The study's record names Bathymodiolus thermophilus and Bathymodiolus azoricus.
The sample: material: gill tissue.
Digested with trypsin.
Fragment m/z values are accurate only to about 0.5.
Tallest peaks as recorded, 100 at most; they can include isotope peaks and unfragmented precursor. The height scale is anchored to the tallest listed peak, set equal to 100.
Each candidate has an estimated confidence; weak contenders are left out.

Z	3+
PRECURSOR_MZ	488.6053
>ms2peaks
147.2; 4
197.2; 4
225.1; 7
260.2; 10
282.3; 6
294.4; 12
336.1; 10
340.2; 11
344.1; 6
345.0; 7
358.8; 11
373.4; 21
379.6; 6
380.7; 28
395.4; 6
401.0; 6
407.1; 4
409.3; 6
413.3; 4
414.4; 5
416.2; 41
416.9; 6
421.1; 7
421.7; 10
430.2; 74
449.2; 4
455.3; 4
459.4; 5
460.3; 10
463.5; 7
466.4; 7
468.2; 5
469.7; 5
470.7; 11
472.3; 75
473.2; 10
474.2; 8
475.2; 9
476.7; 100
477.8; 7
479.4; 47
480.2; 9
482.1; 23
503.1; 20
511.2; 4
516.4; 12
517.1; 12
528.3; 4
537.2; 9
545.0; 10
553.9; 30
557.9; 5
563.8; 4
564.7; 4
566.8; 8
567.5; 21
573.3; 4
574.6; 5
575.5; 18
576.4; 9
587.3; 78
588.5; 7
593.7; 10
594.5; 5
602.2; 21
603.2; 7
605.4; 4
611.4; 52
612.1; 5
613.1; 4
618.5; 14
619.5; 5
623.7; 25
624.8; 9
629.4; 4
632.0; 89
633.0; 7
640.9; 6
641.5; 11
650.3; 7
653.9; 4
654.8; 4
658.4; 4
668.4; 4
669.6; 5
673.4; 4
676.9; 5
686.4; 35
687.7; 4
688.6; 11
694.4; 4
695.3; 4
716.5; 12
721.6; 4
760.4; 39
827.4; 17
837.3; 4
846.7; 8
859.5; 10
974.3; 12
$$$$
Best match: EIDYKEVDVLLK
Probability correct: 98%
Next best: nothing close
Calculated monoisotopic mass: 1462.7919 Da
Bond coverage: 7 of 11
Precursor neutral mass: 1462.794 Da
Residues the ladder does not order: E1-I2, Y4-E6, D8-V9
Labelled peaks: 147.2 (y1+), 225.1 (b2-H2O+), 260.2 (y2+), 294.4 (y5++), 340.2 (b3-H2O+), 373.4 (y3+), 380.7 (b6-H2O++), 430.2 (b7-H2O++), 472.3 (y4+ or y8++), 503.1 (b4-H2O+), 537.2 (b9-H2O++), 545.0 (y9-H2O++), 553.9 (y9++), 587.3 (y5+), 588.5 (y5+ iso1), 611.4 (y10++), 686.4 (y6+)